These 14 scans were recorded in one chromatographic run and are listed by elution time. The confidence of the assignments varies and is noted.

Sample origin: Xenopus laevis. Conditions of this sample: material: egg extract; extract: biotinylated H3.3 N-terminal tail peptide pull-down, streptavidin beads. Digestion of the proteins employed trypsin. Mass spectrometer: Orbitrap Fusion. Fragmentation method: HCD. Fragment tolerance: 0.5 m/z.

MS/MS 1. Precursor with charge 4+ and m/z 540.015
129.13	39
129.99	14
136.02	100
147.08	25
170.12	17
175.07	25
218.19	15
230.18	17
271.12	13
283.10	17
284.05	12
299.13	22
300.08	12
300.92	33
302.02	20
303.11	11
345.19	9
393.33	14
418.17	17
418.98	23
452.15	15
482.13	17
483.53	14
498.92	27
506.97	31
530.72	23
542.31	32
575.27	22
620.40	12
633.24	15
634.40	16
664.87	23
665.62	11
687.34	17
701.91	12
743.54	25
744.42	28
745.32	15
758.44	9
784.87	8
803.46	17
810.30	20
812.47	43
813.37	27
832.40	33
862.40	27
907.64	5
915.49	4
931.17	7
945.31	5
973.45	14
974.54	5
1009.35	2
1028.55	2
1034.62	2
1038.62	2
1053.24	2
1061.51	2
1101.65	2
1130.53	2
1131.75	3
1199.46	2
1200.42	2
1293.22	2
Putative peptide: not identified

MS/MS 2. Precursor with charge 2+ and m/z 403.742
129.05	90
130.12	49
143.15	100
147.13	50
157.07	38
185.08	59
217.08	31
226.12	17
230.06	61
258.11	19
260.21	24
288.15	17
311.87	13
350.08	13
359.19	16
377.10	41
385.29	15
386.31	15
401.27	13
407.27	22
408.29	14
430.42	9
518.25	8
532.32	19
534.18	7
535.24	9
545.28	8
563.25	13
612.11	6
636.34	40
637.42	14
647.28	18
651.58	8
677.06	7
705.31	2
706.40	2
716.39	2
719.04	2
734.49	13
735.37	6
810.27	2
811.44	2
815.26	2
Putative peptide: no reliable match

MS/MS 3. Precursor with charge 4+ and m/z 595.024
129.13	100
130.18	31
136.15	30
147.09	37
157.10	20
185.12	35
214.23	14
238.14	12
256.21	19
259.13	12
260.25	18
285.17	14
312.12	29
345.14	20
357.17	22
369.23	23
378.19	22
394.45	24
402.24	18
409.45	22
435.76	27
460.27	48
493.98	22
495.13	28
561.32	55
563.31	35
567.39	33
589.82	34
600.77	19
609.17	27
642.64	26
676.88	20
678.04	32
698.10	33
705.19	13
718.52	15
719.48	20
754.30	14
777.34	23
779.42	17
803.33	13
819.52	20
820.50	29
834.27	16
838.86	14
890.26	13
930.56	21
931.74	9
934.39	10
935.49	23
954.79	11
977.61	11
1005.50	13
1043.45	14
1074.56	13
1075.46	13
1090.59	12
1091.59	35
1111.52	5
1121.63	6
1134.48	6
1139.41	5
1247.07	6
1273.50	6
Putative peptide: unassigned

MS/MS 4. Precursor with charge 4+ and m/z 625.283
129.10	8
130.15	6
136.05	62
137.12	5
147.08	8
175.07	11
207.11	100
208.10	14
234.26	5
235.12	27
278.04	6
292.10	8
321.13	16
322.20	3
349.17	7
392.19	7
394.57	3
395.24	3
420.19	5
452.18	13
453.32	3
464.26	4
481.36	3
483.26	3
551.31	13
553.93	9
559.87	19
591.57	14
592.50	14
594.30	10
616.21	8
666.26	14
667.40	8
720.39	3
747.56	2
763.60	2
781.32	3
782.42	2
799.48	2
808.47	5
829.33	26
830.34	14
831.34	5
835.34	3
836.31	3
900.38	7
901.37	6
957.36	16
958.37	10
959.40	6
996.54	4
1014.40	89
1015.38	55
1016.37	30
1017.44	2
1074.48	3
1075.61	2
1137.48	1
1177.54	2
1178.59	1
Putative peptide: unknown

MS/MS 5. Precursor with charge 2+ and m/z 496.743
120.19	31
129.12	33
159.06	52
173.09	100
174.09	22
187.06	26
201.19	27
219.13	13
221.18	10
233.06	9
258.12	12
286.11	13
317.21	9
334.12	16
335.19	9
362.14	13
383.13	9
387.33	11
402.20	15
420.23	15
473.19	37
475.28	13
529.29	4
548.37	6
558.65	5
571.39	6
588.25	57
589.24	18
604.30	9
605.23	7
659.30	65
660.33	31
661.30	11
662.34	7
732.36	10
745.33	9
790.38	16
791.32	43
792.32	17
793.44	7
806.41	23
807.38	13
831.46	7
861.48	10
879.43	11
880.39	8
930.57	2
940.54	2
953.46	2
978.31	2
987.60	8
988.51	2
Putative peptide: DAFADAVQR
P(correct): 90%
Also possible: none close
Calculated mass: 991.4723 Da
Backbone bonds with an ion: 5 of 8
Explained peaks:
120.19	31	immonium F
129.12	33	?
159.06	52	a2
173.09	100	?
174.09	22	?
187.06	26	b2
201.19	27	?
219.13	13	?
221.18	10	?
233.06	9	?
258.12	12	?
286.11	13	y2-NH3
317.21	9	?
334.12	16	b3
335.19	9	?
362.14	13	?
383.13	9	?
387.33	11	?
402.20	15	y3
420.23	15	?
473.19	37	y4
475.28	13	?
529.29	4	?
548.37	6	?
558.65	5	?
571.39	6	y5-NH3
588.25	57	y5
589.24	18	y5+i
604.30	9	?
605.23	7	?
659.30	65	y6
660.33	31	y6+i
661.30	11	?
662.34	7	?
732.36	10	?
745.33	9	?
790.38	16	a8
791.32	43	?
792.32	17	?
793.44	7	?
806.41	23	y7
807.38	13	y7+i
831.46	7	?
861.48	10	?
879.43	11	?
880.39	8	?
930.57	2	?
940.54	2	?
953.46	2	?
978.31	2	?
987.60	8	?
988.51	2	?

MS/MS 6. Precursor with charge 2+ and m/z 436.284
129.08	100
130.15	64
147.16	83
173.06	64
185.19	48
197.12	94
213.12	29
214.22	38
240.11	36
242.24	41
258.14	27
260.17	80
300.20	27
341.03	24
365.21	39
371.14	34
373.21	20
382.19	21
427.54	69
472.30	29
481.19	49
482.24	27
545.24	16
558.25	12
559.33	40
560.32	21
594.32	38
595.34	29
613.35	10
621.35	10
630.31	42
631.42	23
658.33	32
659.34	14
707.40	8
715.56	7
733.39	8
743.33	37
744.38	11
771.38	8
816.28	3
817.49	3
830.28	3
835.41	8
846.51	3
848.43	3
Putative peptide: QLASVILK
P(correct): 99%
Also possible: none close
Calculated mass: 870.5539 Da
Backbone bonds with an ion: 7 of 7
Explained peaks:
129.08	100	y1-H2O
130.15	64	?
147.16	83	y1
173.06	64	?
185.19	48	?
197.12	94	?
213.12	29	?
214.22	38	a2
240.11	36	?
242.24	41	b2
258.14	27	?
260.17	80	y2
300.20	27	?
341.03	24	?
365.21	39	?
371.14	34	?
373.21	20	y3
382.19	21	b4-H2O
427.54	69	precursor-H2O(2+)
472.30	29	y4
481.19	49	b5-H2O
482.24	27	?
545.24	16	?
558.25	12	?
559.33	40	y5
560.32	21	?
594.32	38	b6-H2O
595.34	29	?
613.35	10	y6-NH3
621.35	10	?
630.31	42	y6
631.42	23	y6+i
658.33	32	?
659.34	14	?
707.40	8	b7-H2O
715.56	7	?
733.39	8	?
743.33	37	y7
744.38	11	y7+i
771.38	8	?
816.28	3	?
817.49	3	?
830.28	3	?
835.41	8	?
846.51	3	?
848.43	3	?

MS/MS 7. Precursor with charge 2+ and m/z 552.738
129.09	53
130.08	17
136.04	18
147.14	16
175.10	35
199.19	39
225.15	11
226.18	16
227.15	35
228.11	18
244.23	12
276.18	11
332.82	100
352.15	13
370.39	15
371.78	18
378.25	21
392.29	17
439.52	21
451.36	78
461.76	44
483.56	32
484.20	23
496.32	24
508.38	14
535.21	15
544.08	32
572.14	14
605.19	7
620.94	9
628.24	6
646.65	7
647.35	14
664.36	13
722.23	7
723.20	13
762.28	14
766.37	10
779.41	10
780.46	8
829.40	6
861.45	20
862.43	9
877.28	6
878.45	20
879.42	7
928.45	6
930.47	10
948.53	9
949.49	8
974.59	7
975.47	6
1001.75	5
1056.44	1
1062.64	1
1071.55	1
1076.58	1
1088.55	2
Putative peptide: unidentified

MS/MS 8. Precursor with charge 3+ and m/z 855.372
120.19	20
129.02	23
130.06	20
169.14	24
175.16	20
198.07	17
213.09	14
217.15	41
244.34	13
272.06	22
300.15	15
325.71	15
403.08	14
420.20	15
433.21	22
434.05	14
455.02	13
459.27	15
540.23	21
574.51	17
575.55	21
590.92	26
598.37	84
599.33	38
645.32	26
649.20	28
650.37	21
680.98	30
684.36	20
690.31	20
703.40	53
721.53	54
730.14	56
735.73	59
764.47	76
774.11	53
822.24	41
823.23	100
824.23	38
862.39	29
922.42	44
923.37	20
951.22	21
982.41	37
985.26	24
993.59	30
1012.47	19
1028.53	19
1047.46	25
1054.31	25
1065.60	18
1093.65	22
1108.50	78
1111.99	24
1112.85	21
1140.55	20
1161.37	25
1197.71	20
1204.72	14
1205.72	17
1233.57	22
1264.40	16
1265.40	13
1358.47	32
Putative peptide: KVGDCCGTCVQVACVM[+15.9949]KMNDNTTK
P(correct): 30%
Also possible: KVGDCCGTCVQVACVMKM[+15.9949]NDNTTK 10%; something unlisted 60%
Explained peaks under the best match:
120.19	20	?
129.02	23	y1-H2O
130.06	20	?
169.14	24	?
175.16	20	y3(2+)
198.07	17	?
213.09	14	?
217.15	41	?
244.34	13	?
272.06	22	?
300.15	15	?
325.71	15	?
403.08	14	?
420.20	15	?
433.21	22	?
434.05	14	?
455.02	13	?
459.27	15	?
540.23	21	?
574.51	17	?
575.55	21	?
590.92	26	?
598.37	84	?
599.33	38	?
645.32	26	b7-H2O
649.20	28	?
650.37	21	?
680.98	30	?
684.36	20	b14(2+)
690.31	20	?
703.40	53	?
721.53	54	?
730.14	56	?
735.73	59	y13(2+)
764.47	76	b8
774.11	53	?
822.24	41	?
823.23	100	y7
824.23	38	y7+i
862.39	29	b17-H2O(2+)
922.42	44	?
923.37	20	?
951.22	21	y8 or y17(2+)
982.41	37	?
985.26	24	?
993.59	30	?
1012.47	19	?
1028.53	19	?
1047.46	25	?
1054.31	25	?
1065.60	18	?
1093.65	22	?
1108.50	78	b21(2+)
1111.99	24	?
1112.85	21	?
1140.55	20	y21(2+)
1161.37	25	?
1197.71	20	y10
1204.72	14	?
1205.72	17	?
1233.57	22	?
1264.40	16	b13
1265.40	13	b13+i
1358.47	32	?

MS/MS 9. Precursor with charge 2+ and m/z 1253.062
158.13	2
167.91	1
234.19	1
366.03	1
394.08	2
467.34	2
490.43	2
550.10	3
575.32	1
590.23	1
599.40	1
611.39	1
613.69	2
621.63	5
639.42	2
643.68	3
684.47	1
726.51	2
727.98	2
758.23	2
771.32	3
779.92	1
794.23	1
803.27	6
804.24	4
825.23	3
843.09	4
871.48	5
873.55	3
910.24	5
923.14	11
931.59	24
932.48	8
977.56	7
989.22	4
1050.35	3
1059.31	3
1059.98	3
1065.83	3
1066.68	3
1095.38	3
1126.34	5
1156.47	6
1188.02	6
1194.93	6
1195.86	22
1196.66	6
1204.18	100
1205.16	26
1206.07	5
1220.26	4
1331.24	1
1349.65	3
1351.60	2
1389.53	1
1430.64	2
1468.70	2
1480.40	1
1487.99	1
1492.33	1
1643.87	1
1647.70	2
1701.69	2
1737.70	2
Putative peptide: no peptide assigned

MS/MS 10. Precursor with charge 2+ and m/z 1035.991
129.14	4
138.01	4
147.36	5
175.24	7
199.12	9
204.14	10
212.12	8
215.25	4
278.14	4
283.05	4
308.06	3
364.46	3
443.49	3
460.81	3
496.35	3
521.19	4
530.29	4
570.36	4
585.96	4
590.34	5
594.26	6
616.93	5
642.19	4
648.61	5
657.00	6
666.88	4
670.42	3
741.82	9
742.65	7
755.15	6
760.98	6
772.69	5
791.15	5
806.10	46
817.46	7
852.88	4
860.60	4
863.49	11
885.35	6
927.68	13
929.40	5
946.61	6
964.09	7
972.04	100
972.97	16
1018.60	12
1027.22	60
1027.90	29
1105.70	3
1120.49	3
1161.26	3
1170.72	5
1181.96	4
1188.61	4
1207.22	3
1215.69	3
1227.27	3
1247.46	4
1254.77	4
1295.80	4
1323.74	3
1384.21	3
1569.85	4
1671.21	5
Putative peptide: no reliable match

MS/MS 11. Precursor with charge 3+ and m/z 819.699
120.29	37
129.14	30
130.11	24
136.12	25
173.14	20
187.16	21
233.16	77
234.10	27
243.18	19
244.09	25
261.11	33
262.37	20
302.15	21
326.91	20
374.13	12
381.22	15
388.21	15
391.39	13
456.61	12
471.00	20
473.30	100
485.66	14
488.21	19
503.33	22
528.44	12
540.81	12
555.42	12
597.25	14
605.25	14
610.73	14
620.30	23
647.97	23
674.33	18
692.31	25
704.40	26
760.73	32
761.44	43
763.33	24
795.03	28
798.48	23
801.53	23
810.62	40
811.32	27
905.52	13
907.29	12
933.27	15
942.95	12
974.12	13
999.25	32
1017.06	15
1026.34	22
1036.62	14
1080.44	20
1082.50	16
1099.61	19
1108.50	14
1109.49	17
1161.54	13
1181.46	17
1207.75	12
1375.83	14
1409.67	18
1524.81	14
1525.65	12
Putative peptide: FLEEDDALDGDEAFEEEDIKK
P(correct): 85%
Also possible: something unlisted 15%
Calculated mass: 2456.0755 Da
Backbone bonds with an ion: 7 of 20
Explained peaks:
120.29	37	immonium F
129.14	30	y1-H2O
130.11	24	?
136.12	25	?
173.14	20	?
187.16	21	?
233.16	77	a2
234.10	27	?
243.18	19	b2-H2O
244.09	25	?
261.11	33	b2
262.37	20	?
302.15	21	?
326.91	20	?
374.13	12	?
381.22	15	y6(2+)
388.21	15	y3
391.39	13	?
456.61	12	?
471.00	20	?
473.30	100	?
485.66	14	?
488.21	19	?
503.33	22	y4
528.44	12	?
540.81	12	?
555.42	12	?
597.25	14	?
605.25	14	?
610.73	14	?
620.30	23	?
647.97	23	?
674.33	18	?
692.31	25	?
704.40	26	?
760.73	32	?
761.44	43	y6
763.33	24	y13(2+)
795.03	28	?
798.48	23	?
801.53	23	?
810.62	40	y14-H2O(2+)
811.32	27	?
905.52	13	?
907.29	12	?
933.27	15	b8
942.95	12	?
974.12	13	?
999.25	32	?
1017.06	15	?
1026.34	22	?
1036.62	14	?
1080.44	20	?
1082.50	16	?
1099.61	19	?
1108.50	14	y9
1109.49	17	?
1161.54	13	?
1181.46	17	?
1207.75	12	?
1375.83	14	?
1409.67	18	y12
1524.81	14	y13
1525.65	12	y13+i

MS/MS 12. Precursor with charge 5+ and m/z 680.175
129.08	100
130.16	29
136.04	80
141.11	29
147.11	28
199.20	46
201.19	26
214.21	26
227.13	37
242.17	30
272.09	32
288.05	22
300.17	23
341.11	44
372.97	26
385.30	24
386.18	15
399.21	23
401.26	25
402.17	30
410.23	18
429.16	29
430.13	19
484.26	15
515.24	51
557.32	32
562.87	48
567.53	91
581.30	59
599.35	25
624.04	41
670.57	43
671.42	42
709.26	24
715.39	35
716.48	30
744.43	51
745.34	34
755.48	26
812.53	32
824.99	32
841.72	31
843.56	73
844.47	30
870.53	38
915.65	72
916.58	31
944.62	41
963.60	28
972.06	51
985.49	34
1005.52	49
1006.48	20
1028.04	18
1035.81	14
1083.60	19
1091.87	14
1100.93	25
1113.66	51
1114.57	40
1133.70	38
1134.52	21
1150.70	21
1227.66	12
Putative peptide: no confident match

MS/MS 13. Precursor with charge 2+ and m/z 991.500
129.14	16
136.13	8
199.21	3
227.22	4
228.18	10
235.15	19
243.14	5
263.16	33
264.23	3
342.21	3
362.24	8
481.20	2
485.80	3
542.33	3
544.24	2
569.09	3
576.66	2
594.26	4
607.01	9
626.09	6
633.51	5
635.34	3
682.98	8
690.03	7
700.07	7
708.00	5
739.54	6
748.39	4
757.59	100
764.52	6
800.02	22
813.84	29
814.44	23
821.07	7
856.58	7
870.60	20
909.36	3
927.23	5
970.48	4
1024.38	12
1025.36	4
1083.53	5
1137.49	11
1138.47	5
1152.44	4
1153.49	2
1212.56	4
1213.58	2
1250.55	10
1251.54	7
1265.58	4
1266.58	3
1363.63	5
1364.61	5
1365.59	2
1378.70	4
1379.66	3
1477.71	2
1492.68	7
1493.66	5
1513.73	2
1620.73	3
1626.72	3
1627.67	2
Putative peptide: unknown

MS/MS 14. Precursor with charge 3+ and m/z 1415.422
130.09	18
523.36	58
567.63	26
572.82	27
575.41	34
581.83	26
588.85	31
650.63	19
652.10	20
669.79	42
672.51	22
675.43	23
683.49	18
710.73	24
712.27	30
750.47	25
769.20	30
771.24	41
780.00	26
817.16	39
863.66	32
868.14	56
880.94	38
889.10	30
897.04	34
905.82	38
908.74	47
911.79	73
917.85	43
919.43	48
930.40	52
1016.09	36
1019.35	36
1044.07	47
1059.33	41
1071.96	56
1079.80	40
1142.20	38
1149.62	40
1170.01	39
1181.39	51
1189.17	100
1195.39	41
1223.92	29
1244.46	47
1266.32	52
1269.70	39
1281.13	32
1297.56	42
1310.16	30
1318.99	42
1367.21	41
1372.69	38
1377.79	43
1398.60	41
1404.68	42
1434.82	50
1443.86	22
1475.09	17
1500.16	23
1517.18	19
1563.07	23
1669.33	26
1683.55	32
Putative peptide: unassigned